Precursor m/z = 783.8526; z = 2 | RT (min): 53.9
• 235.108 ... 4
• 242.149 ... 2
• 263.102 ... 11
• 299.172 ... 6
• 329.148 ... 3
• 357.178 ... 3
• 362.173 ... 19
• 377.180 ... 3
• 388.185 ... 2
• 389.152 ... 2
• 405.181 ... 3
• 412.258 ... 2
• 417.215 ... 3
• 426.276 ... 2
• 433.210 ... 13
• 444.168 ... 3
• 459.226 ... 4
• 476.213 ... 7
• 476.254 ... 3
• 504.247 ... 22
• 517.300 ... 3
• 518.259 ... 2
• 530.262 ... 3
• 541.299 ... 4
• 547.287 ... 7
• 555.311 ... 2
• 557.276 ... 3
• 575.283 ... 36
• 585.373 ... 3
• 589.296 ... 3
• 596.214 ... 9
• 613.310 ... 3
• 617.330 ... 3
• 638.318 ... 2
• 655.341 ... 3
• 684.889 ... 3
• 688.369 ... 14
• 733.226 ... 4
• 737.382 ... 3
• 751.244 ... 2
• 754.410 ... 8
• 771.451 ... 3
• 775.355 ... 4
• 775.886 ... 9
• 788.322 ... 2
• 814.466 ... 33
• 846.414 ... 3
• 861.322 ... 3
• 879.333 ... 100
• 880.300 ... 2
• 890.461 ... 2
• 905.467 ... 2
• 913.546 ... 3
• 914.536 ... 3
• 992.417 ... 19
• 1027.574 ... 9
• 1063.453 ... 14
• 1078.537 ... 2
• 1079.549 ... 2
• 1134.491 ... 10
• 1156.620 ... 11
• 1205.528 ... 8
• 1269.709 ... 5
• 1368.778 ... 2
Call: DFVAAALPGEC[+57.0215]C[+57.0215]EK, probability 0.99
Formula: C66H103N17O23S2
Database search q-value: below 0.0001
Neutral mass: 1565.691 Da
Residues the ladder does not order: D1-F2, P8-E10, C11-K14
Assignments: 235.11: a(2); 242.15: internal VAA; 263.10: b(2); 362.17: b(3); 433.21: b(4); 504.25: b(5); 547.29: a(6); 557.28: b(6)-H2O; 575.28: b(6); 596.21: y(4); 688.37: b(7); 733.23: internal PGEC[+57.0215]C[+57.0215]E; 861.32: y(7)-H2O; 879.33: y(7); 992.42: y(8); 1063.45: y(9); 1134.49: y(10); 1205.53: y(11)

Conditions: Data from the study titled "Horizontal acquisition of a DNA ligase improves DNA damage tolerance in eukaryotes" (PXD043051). Sample species: Adineta vaga. The sample: material: whole animal soluble protein extract. The proteins underwent trypsin digestion. Acquisition was done on timsTOF Pro.